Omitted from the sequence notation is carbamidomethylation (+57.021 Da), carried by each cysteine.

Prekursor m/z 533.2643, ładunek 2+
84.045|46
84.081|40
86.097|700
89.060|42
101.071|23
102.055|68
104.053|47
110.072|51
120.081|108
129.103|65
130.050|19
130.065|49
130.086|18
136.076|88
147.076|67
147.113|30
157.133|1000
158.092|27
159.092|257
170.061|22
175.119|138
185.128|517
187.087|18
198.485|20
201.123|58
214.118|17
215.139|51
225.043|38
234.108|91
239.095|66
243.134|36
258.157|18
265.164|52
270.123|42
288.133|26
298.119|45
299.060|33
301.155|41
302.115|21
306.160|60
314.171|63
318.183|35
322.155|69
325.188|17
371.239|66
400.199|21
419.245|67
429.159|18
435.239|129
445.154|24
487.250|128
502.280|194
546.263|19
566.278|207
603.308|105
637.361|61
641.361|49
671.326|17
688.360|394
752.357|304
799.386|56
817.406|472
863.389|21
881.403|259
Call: ALEWMLM[+15.9949]R, 0.70 or ALEWM[+15.9949]LMR, 0.30
Localization is not certain.
Organism: Sordaria macrospora | Precursor neutral mass: 1064.514 Da
Peak identities, taking the likeliest candidate: [(84.045, "imm(E-H2O)"), (86.097, "imm(L/I)"), (102.055, "imm(E)"), (104.053, "imm(M)"), (157.133, "a2"), (158.092, "y1-NH3"), (159.092, "imm(W)"), (175.119, "y1"), (185.128, "b2"), (215.139, "int LE-CO"), (243.134, "int LE"), (258.157, "y2-CH4SO"), (314.171, "b3"), (322.155, "y2"), (371.239, "y3-CH4SO"), (435.239, "y3"), (502.280, "y4-CH4SO"), (566.278, "y4"), (688.360, "y5-CH4SO"), (752.357, "y5"), (817.406, "y6-CH4SO"), (863.389, "y6-H2O"), (881.403, "y6")]

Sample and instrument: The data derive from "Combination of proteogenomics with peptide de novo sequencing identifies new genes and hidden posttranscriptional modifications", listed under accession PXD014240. The sample was taken from Sordaria macrospora. Conditions of this sample: strain: R19027 (wild type); genotype: wild type; genome: PRJNA391581; material: mycelium; time: 7 days; medium: BMM liquid medium; method: trypsin digestion, pH 8. The digest was prepared with trypsin.